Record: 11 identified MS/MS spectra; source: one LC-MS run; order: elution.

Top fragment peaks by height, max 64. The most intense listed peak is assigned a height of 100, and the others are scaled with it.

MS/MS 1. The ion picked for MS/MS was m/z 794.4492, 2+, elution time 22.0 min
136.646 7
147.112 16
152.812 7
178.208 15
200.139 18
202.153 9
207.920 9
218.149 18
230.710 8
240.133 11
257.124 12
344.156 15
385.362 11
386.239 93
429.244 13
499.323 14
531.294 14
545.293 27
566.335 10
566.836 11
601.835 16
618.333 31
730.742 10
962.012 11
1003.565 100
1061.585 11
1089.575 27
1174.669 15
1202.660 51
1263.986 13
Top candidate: LSQGAKPGHGGVLPAAK (90%)
Measured neutral mass: 1586.884 Da
Fragment annotation:
147.11: y1
200.14: y2-H2O
218.15: y2
240.13: PAA internal
257.12: QGA internal
344.16: SQGA internal
386.24: y4
499.32: y5
545.29: b12(2+)
566.34: y12(2+)
566.84: y12(2+) M+1
601.84: b13(2+)
1003.57: y11
1061.59: a12
1089.58: b12
1174.67: a13
1202.66: b13

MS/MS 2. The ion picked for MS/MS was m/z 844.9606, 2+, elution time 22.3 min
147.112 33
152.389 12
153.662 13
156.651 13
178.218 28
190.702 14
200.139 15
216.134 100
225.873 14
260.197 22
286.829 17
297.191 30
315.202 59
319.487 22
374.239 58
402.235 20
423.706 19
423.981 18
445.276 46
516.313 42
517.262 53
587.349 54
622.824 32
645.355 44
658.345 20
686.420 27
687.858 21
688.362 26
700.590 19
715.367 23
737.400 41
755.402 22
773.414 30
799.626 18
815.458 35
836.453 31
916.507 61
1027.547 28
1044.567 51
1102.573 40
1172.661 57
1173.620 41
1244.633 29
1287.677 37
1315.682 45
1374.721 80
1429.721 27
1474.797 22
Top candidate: SKVSDKQTEVAAANIK (99%)
Measured neutral mass: 1687.907 Da
Fragment annotation:
147.11: y1
216.13: b2
260.20: y2
297.19: b3-H2O
315.20: b3
374.24: y3
402.24: b4
445.28: y4
516.31: y5
517.26: b5
587.35: y6
622.82: b12(2+)
645.36: b6
658.35: b13(2+)
686.42: y7
687.86: y13(2+)
688.36: y13(2+) M+1
715.37: b14(2+)
737.40: y14(2+)
755.40: b7-H2O
773.41: b7
815.46: y8
836.45: precursor-NH3(2+)
916.51: y9
1027.55: y10-NH3
1044.57: y10
1102.57: b10
1172.66: y11
1173.62: b11
1244.63: b12
1287.68: y12
1315.68: b13
1374.72: y13
1429.72: b14

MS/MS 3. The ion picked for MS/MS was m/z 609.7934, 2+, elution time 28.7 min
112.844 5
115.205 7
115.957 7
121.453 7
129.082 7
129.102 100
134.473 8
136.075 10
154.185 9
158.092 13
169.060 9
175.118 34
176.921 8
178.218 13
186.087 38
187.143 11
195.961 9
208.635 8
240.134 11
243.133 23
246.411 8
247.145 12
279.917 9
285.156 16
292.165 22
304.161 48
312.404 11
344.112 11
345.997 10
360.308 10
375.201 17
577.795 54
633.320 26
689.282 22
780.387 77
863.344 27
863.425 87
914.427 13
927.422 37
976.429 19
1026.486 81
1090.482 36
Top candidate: KYM[+15.9949]FSLEER (99%)
Measured neutral mass: 1217.572 Da
Fragment annotation:
136.08: immonium Y
158.09: y1-NH3
175.12: y1
292.17: b2
304.16: y2
375.20: b3-CH4SO
577.80: precursor-CH4SO(2+)
633.32: y5
780.39: y6
863.43: y7-CH4SO
927.42: y7
1026.49: y8-CH4SO
1090.48: y8

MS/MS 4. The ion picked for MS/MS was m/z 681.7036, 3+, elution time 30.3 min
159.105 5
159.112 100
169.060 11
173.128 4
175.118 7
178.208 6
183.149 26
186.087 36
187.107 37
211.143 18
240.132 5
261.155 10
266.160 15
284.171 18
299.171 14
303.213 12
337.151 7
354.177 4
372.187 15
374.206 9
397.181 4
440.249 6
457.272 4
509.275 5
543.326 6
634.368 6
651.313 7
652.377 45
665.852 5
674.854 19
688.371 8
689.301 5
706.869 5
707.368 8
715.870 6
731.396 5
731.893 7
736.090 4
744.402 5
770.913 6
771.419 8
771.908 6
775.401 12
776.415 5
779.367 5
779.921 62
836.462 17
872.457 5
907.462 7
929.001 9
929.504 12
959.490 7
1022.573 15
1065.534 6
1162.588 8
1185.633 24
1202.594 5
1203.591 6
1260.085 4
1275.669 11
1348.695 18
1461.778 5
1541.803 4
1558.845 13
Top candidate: SVGQLPIYYNQKPSAIHK (99%)
Measured neutral mass: 2042.089 Da
Fragment annotation:
159.11: a2
183.15: LP-CO internal
186.09: GQ internal
187.11: b2
211.14: LP internal
266.16: y2-H2O
284.17: y2
299.17: GQL internal
354.18: b4-H2O
372.19: b4
374.21: PIY internal
634.37: y6-H2O
651.31: PIYYN internal
652.38: y6
665.85: y11-H2O(2+)
674.85: y11(2+)
731.40: y12(2+)
731.89: y12(2+) M+1
770.91: y13-H2O(2+)
771.42: y13-H2O(2+) M+1
779.37: PIYYNQ internal
779.92: y13(2+)
836.46: y14(2+)
929.00: y16(2+)
929.50: y16(2+) M+1
1022.57: y9
1185.63: y10
1348.70: y11
1461.78: y12
1541.80: y13-NH3
1558.85: y13

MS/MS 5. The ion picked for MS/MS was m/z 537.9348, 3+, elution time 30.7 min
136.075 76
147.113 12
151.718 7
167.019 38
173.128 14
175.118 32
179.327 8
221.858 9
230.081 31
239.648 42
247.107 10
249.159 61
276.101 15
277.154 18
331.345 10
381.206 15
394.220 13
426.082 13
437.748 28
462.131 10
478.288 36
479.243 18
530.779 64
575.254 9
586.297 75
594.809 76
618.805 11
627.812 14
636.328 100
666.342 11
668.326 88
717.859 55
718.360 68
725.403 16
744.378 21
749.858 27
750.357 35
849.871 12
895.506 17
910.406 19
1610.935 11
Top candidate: IYM[+15.9949]QGELPADFRR (99%)
Measured neutral mass: 1610.783 Da
Fragment annotation:
136.08: immonium Y
175.12: y1
239.65: y3(2+)
249.16: a2
276.10: M[+15.9949]Q internal
277.15: b2
381.21: y6(2+)
437.75: y7(2+)
478.29: y3
530.78: y9(2+)
586.30: y10-NH3(2+)
594.81: y10(2+)
636.33: y11-CH4SO(2+)
668.33: y11(2+)
717.86: y12-CH4SO(2+)
718.36: y12-CH4SO(2+) M+1
744.38: y6-NH3
749.86: y12(2+)
750.36: y12(2+) M+1

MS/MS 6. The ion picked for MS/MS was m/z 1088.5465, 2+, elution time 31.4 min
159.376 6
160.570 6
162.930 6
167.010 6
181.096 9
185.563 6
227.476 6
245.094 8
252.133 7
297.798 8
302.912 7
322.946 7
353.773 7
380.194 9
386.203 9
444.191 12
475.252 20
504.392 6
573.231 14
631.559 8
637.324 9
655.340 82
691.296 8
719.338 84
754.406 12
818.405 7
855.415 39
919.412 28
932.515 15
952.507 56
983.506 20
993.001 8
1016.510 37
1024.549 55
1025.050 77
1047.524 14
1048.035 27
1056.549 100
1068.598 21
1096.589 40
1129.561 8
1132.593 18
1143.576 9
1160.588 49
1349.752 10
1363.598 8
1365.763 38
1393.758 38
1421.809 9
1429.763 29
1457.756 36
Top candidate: RC[+57.0215]NLM[+15.9949]LDKIPTVPM[+15.9949]AQEK (90%)
Measured neutral mass: 2175.078 Da
Fragment annotation:
386.20: y3-H2O
444.19: PM[+15.9949]AQ internal
475.25: y4
573.23: PM[+15.9949]AQE internal
655.34: y6-CH4SO
691.30: b5
719.34: y6
754.41: y7-CH4SO
818.41: y7
855.42: b7-CH4SO
919.41: b7
952.51: y9-CH4SO
983.51: b8-CH4SO
1016.51: y9
1056.55: precursor-CH4SO(2+)
1096.59: b9-CH4SO
1132.59: a9
1160.59: b9
1393.76: b12-CH4SO
1429.76: a12
1457.76: b12

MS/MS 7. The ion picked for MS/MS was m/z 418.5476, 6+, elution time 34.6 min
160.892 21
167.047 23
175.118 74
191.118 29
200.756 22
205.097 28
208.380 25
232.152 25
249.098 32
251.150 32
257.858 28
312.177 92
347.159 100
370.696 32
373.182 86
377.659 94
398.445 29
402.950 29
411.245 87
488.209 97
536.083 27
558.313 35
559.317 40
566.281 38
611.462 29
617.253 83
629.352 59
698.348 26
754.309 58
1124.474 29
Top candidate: RTDDEHLLDKEFHLQAFVHR (90%)
Measured neutral mass: 2505.242 Da
Fragment annotation:
175.12: y1
251.15: HL internal
312.18: y2
370.70: y6-NH3(2+)
373.18: b3
377.66: b6(2+)
411.25: y3
488.21: b4
558.31: y4
617.25: b5
629.35: y5
754.31: b6

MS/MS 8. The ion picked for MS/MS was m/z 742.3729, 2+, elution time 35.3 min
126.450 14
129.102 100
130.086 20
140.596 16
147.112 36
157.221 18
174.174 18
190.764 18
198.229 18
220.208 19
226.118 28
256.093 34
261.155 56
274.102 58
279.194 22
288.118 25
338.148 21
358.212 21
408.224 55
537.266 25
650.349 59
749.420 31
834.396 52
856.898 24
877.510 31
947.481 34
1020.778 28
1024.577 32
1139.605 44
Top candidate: GDTADFKVIEFNK (99%)
Measured neutral mass: 1482.731 Da
Fragment annotation:
129.10: y1-H2O
130.09: y1-NH3
147.11: y1
256.09: b3-H2O
261.16: y2
274.10: b3
288.12: DTA internal
408.22: y3
537.27: y4
650.35: y5
749.42: y6
834.40: b8
877.51: y7
947.48: b9
1024.58: y8
1139.61: y9

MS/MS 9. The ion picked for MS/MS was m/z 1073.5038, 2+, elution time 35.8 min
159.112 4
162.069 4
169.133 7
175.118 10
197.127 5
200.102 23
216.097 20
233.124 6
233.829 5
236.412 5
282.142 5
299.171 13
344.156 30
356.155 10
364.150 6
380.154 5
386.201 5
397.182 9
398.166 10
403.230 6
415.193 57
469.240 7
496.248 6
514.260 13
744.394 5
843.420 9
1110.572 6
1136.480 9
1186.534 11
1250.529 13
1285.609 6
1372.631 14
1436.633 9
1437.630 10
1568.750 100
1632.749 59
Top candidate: SQQAVPVSVNGGDEIVEM[+15.9949]DR (90%)
Measured neutral mass: 2144.993 Da
Fragment annotation:
169.13: VP-CO internal
175.12: y1
197.13: VP internal
200.10: QA internal
216.10: b2
299.17: QAV internal
344.16: b3
397.18: b4-H2O
398.17: b4-NH3
415.19: b4
496.25: b5-H2O
514.26: b5
843.42: y7-CH4SO
1136.48: y10
1186.53: y11-CH4SO
1250.53: y11
1372.63: y13-CH4SO
1436.63: y13
1437.63: y13 M+1
1568.75: y15-CH4SO
1632.75: y15

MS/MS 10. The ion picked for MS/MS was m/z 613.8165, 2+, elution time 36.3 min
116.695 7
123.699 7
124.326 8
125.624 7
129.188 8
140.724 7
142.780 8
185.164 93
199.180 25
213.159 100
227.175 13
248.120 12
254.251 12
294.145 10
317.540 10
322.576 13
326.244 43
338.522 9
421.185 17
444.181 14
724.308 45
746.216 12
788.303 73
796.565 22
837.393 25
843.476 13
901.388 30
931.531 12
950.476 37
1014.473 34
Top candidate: IVLLGYM[+15.9949]GC[+57.0215]GK (90%)
Measured neutral mass: 1225.618 Da
Fragment annotation:
185.16: a2
199.18: LL-CO internal
213.16: b2
227.18: LL internal
326.24: b3
421.19: y4
724.31: y7-CH4SO
788.30: y7
837.39: y8-CH4SO
901.39: y8
950.48: y9-CH4SO
1014.47: y9

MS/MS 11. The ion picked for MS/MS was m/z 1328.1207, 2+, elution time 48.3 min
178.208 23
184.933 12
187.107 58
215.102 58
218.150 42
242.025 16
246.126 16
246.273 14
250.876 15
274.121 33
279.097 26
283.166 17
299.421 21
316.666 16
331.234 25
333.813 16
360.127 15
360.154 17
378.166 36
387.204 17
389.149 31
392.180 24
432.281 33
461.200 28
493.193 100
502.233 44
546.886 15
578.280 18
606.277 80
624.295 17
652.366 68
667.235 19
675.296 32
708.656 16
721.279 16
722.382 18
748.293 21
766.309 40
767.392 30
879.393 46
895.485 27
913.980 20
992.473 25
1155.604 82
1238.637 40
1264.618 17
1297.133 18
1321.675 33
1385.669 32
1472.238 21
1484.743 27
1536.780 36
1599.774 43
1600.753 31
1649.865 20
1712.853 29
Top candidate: DVYDLC[+57.0215]ILDVM[+15.9949]M[+15.9949]PYKDGYTLAK (99%)
Measured neutral mass: 2654.227 Da
Fragment annotation:
187.11: a2
215.10: b2
218.15: y2
246.13: LC[+57.0215]-CO internal
274.12: LC[+57.0215] internal
279.10: YD internal
331.23: y3
360.15: b3-H2O
378.17: b3
387.20: LC[+57.0215]I internal
389.15: DLC[+57.0215] internal
392.18: YDL internal
432.28: y4
493.19: b4
502.23: DLC[+57.0215]I internal
578.28: a5
606.28: b5
652.37: y6
748.29: b6-H2O
766.31: b6
767.39: y7
879.39: b7
895.49: y8
992.47: b8
1155.60: y10
1238.64: y11-CH4SO
1385.67: y12-CH4SO
1484.74: y13-CH4SO
1599.77: y14-CH4SO
1712.85: y15-CH4SO

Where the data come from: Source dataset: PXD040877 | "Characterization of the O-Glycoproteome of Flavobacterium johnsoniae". The origin of the sample is Flavobacterium johnsoniae UW101. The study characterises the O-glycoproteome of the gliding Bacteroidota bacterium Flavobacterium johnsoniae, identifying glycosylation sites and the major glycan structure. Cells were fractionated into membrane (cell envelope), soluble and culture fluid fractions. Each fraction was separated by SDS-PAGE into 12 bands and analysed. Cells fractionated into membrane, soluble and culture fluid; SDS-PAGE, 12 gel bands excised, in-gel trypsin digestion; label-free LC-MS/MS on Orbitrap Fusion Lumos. Sample details: strain: UW101; extract: SDS-PAGE gel bands, trypsin digest. The proteins were cleaved with trypsin. Instrument of acquisition: Orbitrap Fusion Lumos.